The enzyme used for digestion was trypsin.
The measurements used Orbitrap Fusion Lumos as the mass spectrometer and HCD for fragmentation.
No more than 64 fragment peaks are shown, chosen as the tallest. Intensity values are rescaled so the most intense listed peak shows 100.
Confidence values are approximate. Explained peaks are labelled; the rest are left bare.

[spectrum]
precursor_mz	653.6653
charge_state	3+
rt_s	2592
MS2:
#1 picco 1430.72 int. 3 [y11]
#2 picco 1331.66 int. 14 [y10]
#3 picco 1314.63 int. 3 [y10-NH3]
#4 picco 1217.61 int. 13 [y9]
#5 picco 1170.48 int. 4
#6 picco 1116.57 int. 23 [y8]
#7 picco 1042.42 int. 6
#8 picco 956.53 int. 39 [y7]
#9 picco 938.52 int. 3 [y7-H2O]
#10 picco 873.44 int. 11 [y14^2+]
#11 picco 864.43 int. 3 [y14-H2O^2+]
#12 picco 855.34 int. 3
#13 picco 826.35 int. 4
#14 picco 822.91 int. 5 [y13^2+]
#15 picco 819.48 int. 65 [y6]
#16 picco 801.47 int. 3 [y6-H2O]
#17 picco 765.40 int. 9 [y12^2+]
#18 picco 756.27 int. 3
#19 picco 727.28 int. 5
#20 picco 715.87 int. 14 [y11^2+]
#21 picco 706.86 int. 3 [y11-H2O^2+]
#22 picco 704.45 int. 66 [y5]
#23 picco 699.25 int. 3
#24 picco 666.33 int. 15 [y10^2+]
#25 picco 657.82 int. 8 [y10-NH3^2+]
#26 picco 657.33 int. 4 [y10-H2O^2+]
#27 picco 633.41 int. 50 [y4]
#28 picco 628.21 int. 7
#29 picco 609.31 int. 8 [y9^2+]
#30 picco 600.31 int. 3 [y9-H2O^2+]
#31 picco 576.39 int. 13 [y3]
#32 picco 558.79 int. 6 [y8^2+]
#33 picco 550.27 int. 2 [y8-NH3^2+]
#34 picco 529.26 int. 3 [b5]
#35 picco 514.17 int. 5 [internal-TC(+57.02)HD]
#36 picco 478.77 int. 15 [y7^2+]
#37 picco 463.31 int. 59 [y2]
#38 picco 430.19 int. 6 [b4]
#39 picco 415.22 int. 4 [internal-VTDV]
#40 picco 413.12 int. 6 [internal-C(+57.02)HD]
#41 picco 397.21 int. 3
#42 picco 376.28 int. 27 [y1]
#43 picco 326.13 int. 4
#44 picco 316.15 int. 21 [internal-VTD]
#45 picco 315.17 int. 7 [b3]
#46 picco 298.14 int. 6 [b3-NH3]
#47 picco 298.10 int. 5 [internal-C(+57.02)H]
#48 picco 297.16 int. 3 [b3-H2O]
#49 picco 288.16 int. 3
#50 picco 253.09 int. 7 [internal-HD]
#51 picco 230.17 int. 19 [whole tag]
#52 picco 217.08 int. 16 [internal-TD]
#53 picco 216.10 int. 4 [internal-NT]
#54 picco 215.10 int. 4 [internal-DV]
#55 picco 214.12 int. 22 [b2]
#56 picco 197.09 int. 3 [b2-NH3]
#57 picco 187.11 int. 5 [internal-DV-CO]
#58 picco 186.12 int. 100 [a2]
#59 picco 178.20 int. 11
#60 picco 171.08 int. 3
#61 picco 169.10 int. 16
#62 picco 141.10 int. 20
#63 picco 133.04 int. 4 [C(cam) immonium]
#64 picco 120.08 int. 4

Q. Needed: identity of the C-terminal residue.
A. Lysine (K)

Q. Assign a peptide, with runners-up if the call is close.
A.
1) NVTDVVNTC(+57.02)HDAGISK(+229.16), 99%